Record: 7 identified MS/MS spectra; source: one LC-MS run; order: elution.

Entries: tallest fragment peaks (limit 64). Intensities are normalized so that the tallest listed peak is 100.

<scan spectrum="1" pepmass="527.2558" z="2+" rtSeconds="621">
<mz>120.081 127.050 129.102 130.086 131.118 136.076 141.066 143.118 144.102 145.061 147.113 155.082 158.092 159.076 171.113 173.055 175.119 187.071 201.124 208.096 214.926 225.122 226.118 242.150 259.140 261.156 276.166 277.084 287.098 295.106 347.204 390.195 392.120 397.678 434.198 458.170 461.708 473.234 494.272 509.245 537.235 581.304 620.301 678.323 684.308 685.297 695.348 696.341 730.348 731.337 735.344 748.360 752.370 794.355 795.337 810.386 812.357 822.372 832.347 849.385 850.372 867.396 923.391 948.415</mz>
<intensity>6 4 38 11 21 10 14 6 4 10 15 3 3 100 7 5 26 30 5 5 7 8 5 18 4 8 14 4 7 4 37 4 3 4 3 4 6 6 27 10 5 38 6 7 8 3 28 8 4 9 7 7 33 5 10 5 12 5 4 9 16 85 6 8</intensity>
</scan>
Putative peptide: LQQFM[+15.9949]ENK (very strong, 99%)
Assigned peaks:
120.081 imm(F)
129.102 y1-H2O
130.086 y1-NH3
147.113 y1
225.122 b2-NH3
242.150 b2
261.156 y2
390.195 y3
397.678 y6-H2O 2+
461.708 y7-H2O 2+
473.234 y4-CH4SO
537.235 y4
620.301 y5-CH4SO
684.308 y5
748.360 y6-CH4SO
794.355 y6-H2O
795.337 y6-NH3
812.357 y6
923.391 y7-NH3

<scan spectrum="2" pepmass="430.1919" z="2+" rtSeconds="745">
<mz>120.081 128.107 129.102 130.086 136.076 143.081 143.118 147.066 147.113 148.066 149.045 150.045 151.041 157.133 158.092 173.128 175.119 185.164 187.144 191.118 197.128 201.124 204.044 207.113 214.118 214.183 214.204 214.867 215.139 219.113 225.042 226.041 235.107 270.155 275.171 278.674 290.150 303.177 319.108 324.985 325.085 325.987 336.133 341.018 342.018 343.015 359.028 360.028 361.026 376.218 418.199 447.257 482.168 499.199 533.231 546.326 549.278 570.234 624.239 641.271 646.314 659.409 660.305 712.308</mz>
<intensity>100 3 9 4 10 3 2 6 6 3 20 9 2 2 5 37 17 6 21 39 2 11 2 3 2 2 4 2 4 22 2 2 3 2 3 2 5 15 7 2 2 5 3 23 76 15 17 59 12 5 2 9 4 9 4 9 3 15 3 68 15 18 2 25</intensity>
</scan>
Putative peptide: FAAAYC[+58.0055]R (strong, 90%)
Assigned peaks:
120.081 imm(F)
136.076 imm(Y)
143.081 AA internal
158.092 y1-NH3
175.119 y1
191.118 a2
207.113 AY-CO internal
214.118 AAA internal
219.113 b2
235.107 AY internal
290.150 b3
319.108 y2-NH3
325.085 YC[+58.0055] internal
336.133 y2
482.168 y3-NH3
499.199 y3
570.234 y4
624.239 y5-NH3
641.271 y5
712.308 y6

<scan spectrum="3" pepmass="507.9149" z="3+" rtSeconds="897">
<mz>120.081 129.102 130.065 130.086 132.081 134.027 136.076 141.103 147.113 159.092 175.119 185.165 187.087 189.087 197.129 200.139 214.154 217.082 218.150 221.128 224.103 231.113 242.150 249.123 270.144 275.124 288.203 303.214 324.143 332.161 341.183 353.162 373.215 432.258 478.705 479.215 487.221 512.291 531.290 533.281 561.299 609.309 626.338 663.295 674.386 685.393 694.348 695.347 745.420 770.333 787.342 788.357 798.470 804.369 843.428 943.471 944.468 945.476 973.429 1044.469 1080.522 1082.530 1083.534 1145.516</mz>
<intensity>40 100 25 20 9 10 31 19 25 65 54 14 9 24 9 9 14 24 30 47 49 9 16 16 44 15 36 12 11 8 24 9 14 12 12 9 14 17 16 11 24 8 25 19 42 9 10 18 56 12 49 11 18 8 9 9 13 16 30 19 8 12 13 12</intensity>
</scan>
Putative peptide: KTFTAWC[+58.0055]NSHLR (strong, 90%)
Assigned peaks:
120.081 imm(F)
159.092 imm(W)
175.119 y1
288.203 y2
478.705 y7-NH3 2+
487.221 y7 2+
512.291 y4
531.290 b5-H2O
609.309 y5-NH3
626.338 y5
770.333 y6-NH3
787.342 y6
973.429 y7
1044.469 y8
1145.516 y9

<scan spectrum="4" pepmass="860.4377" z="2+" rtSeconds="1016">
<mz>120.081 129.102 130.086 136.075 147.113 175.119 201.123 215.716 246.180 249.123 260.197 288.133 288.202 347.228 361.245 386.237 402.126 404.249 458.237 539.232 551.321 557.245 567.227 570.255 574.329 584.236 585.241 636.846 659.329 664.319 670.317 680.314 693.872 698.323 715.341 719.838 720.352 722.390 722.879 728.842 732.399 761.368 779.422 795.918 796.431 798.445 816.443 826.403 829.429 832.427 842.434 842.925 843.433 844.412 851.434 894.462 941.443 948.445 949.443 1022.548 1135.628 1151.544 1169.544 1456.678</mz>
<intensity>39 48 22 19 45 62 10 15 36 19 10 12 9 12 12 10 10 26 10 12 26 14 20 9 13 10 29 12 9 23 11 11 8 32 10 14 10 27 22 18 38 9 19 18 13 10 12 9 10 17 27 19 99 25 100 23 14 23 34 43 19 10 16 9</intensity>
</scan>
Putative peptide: EFGGGHIKDEVFGTVK (very strong, 99%)
Assigned peaks:
120.081 imm(F)
129.102 y1-H2O
130.086 y1-NH3
147.113 y1
201.123 TV internal
246.180 y2
249.123 a2
347.228 y3
386.237 y4-H2O
404.249 y4
551.321 y5
557.245 a6
567.227 b6-H2O
585.241 b6
636.846 y11 2+
680.314 b7-H2O
693.872 y13 2+
698.323 b7
722.390 y14 2+
728.842 b14-H2O 2+
779.422 y7
795.918 y15 2+
851.434 prec-H2O 2+
894.462 y8
941.443 b9
1022.548 y9
1135.628 y10
1151.544 b11-H2O
1169.544 b11
1456.678 b14-H2O

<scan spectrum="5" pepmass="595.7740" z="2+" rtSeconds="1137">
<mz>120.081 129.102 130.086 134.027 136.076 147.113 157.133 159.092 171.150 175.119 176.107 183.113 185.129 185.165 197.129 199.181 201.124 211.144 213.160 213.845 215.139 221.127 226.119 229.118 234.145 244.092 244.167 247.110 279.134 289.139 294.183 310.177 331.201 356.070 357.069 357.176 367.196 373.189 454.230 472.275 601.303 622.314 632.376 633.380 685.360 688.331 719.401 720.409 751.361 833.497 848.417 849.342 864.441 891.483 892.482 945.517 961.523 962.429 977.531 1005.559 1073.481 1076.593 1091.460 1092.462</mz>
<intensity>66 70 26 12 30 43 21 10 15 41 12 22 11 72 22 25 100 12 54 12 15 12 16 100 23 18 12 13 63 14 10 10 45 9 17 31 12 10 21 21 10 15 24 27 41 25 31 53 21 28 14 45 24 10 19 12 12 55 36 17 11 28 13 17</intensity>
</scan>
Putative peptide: VELC[+58.0055]SFSGYK (strong, 90%)
Assigned peaks:
120.081 imm(F)
129.102 y1-H2O
130.086 y1-NH3
136.076 imm(Y)
147.113 y1
201.124 a2
229.118 b2
310.177 y2
367.196 y3
454.230 y4
601.303 y5
688.331 y6
849.342 y7
962.429 y8
1091.460 y9
1092.462 y9 M+1

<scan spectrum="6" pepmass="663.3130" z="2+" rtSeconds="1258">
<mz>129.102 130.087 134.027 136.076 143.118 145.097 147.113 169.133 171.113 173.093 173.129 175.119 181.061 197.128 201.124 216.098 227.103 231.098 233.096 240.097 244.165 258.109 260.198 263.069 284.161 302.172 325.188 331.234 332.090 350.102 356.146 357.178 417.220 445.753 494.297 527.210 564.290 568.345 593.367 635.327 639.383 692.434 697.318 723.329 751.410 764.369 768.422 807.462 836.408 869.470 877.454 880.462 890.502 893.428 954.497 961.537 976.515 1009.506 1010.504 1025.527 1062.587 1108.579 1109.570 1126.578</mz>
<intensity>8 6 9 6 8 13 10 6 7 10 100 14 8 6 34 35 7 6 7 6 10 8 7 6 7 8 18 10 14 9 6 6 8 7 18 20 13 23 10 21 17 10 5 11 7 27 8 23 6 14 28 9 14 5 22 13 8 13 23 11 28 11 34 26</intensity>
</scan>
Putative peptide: STC[+58.0055]VLEAFGNAR (strong, 90%)
Assigned peaks:
175.119 y1
332.090 b3-H2O
350.102 b3
417.220 y4
564.290 y5
635.327 y6
764.369 y7
877.454 y8
976.515 y9
Likely co-fragmented peptide: TVTAM[+15.9949]DVVYALK [z=2] - y1 147.113, b2 201.124, y2 260.198, b3 302.172, y3 331.234, y4 494.297, y5 593.367, y6 692.434, y7 807.462, y8 954.497, y9 1025.527, y10 1126.578

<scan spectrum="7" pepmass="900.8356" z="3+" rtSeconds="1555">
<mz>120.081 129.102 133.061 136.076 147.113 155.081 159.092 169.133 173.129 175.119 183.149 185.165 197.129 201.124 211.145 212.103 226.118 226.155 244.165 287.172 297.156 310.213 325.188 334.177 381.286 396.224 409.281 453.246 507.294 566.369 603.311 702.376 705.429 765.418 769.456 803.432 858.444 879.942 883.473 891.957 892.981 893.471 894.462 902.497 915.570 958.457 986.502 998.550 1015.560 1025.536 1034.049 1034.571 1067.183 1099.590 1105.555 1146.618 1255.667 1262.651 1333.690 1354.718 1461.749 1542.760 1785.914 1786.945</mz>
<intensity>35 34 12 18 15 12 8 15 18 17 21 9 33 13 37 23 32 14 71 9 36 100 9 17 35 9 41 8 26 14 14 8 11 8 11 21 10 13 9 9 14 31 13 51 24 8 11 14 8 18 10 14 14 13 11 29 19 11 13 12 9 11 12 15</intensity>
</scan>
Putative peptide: VPLVPQAPLPNIQAYLQSHYQVPK (very strong, 99%)
Assigned peaks:
129.102 y1-H2O
136.076 imm(Y)
147.113 y1
169.133 a2
183.149 PL-CO internal
197.129 b2
211.145 PL internal
212.103 PN internal
226.118 PQ internal
226.155 y2-H2O
244.165 y2
297.156 PQA internal
310.213 b3
325.188 VPQ internal
381.286 a4
396.224 VPQA internal
409.281 b4
453.246 PNIQ internal
507.294 PQAPL internal
705.429 b7
858.444 y7
893.471 y15 2+
915.570 b9
986.502 y8
1025.536 y18-NH3 2+
1034.049 y18 2+
1099.590 y9
1146.618 y20 2+
1262.651 y10
1333.690 y11
1461.749 y12
1785.914 y15

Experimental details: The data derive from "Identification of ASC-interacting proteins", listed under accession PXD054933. Origin (species): Mus musculus. Immunoprecipitation-mass spectrometry with an anti-ASC antibody was used to find proteins that interact with ASC during NLRP3 inflammasome stimulation. Wild-type and Asc knockout mouse bone marrow-derived macrophages were stimulated with LPS and ATP. The knockout IP serves as the background control. BMDMs primed with LPS (500 ng/mL, 4 h) then ATP (5 mM, 20 min); lysates immunoprecipitated with anti-ASC antibody; LC-MS/MS on Q Exactive HF. Sample conditions: material: bone marrow-derived macrophages; genotype: wild type; treatment: LPS plus ATP; dose: LPS 500 ng/mL, ATP 5 mM; extract: anti-ASC immunoprecipitation. Digested with trypsin. MS2 spectra: HCD, acquired on Q Exactive HF.